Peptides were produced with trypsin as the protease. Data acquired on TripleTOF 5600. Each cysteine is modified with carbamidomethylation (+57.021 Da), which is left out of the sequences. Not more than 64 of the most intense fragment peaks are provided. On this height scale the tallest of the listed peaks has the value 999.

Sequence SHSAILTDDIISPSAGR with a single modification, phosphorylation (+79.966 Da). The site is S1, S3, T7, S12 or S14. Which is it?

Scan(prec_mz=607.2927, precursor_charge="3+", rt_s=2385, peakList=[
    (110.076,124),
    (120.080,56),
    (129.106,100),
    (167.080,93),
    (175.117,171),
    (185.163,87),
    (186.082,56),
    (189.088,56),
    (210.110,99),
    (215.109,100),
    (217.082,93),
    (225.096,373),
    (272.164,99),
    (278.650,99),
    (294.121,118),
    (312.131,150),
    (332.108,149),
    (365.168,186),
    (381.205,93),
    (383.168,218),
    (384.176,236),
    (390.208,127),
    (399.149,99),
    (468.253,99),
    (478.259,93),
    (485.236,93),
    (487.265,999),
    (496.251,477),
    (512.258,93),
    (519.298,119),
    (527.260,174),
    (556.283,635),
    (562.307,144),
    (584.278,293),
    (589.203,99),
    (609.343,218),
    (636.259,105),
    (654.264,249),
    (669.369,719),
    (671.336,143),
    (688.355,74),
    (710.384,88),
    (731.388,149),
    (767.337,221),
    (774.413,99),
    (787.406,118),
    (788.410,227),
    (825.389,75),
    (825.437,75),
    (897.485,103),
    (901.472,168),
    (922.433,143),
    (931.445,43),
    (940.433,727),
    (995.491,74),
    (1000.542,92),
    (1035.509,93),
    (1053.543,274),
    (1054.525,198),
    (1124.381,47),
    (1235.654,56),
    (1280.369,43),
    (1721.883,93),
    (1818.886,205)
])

Placement on S12 fits y4 at 390.208 and y5 at 487.265; placement on S14 does not. Judged by y7^2+ at 384.176, y6 at 654.264 and b9 at 940.433, the fit is to S12 and not to T7. Fits S12, not S3: b5 at 496.251, y6 at 654.264 and b9 at 940.433. So it is S12: SHSAILTDDIIS(ph)PSAGR.

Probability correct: 0.99
Ion assignments: y1 (175.117), internal TD-28 (189.088), internal TD (217.082), b2 (225.096), y6-98^2+ (278.650), b3-18 (294.121), b3 (312.131), internal TDD (332.108), b4 (383.168), y7^2+ (384.176), y4 (390.208), y5 (487.265), b5 (496.251), b10^2+ (527.260), y6-98 (556.283), b6 (609.343), y6-18 (636.259), y6 (654.264), y7-98 (669.369), b7 (710.384), y7 (767.337), y9-98 (897.485), b9-18 (922.433), b9 (940.433), b10-18 (1035.509)